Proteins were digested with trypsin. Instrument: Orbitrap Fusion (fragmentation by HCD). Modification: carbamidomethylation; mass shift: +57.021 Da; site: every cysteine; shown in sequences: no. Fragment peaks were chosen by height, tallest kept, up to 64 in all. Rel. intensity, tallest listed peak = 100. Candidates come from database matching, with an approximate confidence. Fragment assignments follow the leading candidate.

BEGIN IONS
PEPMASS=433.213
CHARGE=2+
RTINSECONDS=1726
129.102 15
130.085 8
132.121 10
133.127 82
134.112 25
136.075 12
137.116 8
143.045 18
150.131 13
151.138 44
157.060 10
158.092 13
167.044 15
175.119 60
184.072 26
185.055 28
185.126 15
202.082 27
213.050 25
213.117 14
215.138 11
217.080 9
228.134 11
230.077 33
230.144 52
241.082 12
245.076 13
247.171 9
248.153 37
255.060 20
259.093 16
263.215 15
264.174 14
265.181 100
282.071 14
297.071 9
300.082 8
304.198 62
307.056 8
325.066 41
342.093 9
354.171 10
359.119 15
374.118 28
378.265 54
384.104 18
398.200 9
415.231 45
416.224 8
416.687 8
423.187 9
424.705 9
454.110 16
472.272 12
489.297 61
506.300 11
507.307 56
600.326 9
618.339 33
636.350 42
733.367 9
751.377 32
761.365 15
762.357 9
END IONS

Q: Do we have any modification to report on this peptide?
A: Modified: yes (a SILAC label on K7).

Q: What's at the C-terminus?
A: The residue is lysine (K).

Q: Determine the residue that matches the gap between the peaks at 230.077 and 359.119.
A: Spacing 129.042 -> glutamate (E), residue mass 129.043.

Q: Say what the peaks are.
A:
- y1 +K[+4.0251], 151.138
- y2 +N, 265.181
- y3 +L, 378.265
- y4 +E, 507.307
- y5 +E, 636.350
- y6 +D, 751.377
- b2 +ND, 230.077
- b3 +E, 359.119
- y1-H2O, 133.127
- y1-NH3, 134.112
- y2-H2O, 247.171
- y2-NH3, 248.153
- y4-H2O, 489.297
- y5-H2O, 618.339
- y6-H2O, 733.367
- b2-NH3, 213.050
- b3-NH3, 342.093
- a2, 202.082
- DE-CO internal, 217.080
- LN internal, 228.134
- EE-H2O internal, 241.082
- DE internal, 245.076
- EE internal, 259.093
- DEE internal, 374.118

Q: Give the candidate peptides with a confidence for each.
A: NDEELNK[+4.0251]
Confidence: secure
Alternative assignments: nothing close

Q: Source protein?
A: Histone H2A type 1-A (H2AC1, Q96QV6), residues 90 to 96 (shared; other genes: 12).

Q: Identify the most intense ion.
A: Identity of m/z 265.181: y2 - the last 2 residues (NK), charge 1+.